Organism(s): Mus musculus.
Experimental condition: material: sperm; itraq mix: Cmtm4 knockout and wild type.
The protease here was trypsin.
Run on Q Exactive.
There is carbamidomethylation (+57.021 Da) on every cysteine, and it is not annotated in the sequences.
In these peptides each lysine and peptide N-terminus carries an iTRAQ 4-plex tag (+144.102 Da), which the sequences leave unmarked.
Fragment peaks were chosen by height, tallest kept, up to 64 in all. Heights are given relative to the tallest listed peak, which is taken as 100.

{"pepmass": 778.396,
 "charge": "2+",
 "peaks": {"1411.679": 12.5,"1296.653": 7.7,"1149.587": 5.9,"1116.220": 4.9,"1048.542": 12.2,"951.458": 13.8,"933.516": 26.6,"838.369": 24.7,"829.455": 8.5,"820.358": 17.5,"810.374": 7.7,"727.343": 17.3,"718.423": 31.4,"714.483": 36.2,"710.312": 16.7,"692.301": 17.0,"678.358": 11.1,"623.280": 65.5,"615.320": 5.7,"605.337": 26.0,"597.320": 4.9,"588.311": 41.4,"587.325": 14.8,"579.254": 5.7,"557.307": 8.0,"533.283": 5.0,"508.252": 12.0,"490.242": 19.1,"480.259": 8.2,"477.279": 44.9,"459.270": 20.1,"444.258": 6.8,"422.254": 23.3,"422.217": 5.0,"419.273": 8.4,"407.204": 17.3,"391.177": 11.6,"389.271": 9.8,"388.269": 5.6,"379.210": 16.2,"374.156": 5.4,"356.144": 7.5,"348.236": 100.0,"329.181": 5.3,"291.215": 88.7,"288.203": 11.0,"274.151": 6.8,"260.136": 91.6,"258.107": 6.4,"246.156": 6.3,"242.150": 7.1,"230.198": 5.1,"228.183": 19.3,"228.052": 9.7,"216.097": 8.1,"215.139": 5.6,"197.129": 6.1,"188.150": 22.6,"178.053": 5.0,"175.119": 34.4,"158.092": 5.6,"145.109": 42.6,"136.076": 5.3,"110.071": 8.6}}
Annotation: 291.215 [y1+]; 348.236 [y2+]; 477.279 [y3+]; 605.337 [y4+]; 718.423 [y5+]; 933.516 [y7+]; 1048.542 [y8+]; 1149.587 [y9+]; 1296.653 [y10+]; 260.136 [b1+]; 407.204 [b2+]; 508.252 [b3+]; 623.280 [b4+]; 710.312 [b5+]; 838.369 [b6+]; 951.458 [b7+]; 459.270 [y3-H2O+]; 587.325 [y4-H2O+]; 588.311 [y4-NH3+]; 829.455 [y6-NH3+]; 490.242 [b3-H2O+]; 692.301 [b5-H2O+]; 820.358 [b6-H2O+]; 379.210 [a2+]; 480.259 [a3+]; 810.374 [a6+]; 216.097 [int. SQ]; 242.150 [int. QL]; 258.107 [int. QE]; 329.181 [int. SQL]; 145.109 [whole tag]
Potential peptides:
1. DFTDSQLQEGK	very strong
Mods: only the fixed ones
Elemental formula: C61[13C]6H106N16[15N]2O24
Monoisotopic mass: 1554.7769 Da
Matched intensity: 70%
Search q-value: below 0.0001
Measured neutral mass: 1554.777 Da